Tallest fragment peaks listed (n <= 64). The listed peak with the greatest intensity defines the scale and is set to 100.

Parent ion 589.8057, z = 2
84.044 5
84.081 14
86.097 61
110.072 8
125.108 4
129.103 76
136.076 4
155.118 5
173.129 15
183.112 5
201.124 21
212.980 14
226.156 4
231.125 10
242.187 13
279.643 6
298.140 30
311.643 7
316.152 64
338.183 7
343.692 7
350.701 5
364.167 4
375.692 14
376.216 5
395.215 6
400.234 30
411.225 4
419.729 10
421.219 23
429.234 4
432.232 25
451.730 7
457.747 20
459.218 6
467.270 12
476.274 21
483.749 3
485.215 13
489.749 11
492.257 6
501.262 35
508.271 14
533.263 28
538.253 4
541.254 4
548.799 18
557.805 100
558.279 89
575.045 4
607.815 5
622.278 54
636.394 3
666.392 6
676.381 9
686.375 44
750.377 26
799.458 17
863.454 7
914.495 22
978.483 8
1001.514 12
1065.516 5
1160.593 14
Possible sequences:
#1 LSDLKHM[+15.9949]RY, 99%
PTMs: oxidation on M7 | Elemental formula: C51H83N15O15S | Intensity explained: 74% | Bond coverage: 7 of 8 | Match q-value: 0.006 | Protein: HAUS augmin-like complex subunit 6 (HAUS6, Q7Z4H7) | Taxon: Homo sapiens
Ions assigned:
84.08	immonium K-NH3
86.10	immonium L/I
110.07	immonium H
136.08	immonium Y
173.13	a(2)+
183.11	b(2)-H2O+
201.12	b(2)+
242.19	int(LK)
279.64	y(4)-CH4SO++
298.14	b(3)-H2O+
311.64	y(4)++
316.15	b(3)+
338.18	y(2)+
343.69	y(5)-CH4SO++
375.69	y(5)++
400.23	y(6)-CH4SO++
411.23	b(4)-H2O+
421.22	b(7)++
429.23	b(4)+
432.23	y(6)++
457.75	y(7)-CH4SO++
485.22	y(3)+
489.75	y(7)++
501.26	y(8)-CH4SO++
533.26	y(8)++
557.81	prec-CH4SO++
558.28	y(4)-CH4SO+
622.28	y(4)+
676.38	b(6)-H2O+
686.38	y(5)-CH4SO+
750.38	y(5)+
799.46	y(6)-CH4SO+
863.45	y(6)+
978.48	y(7)+
1001.51	y(8)-CH4SO+
1065.52	y(8)+

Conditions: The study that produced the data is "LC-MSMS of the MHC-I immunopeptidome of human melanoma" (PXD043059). Taxon: Homo sapiens. Sample conditions: extract: MHC class I immunoprecipitated peptides. Peptides analyzed as is, no protease digest. Acquired on orbitrap.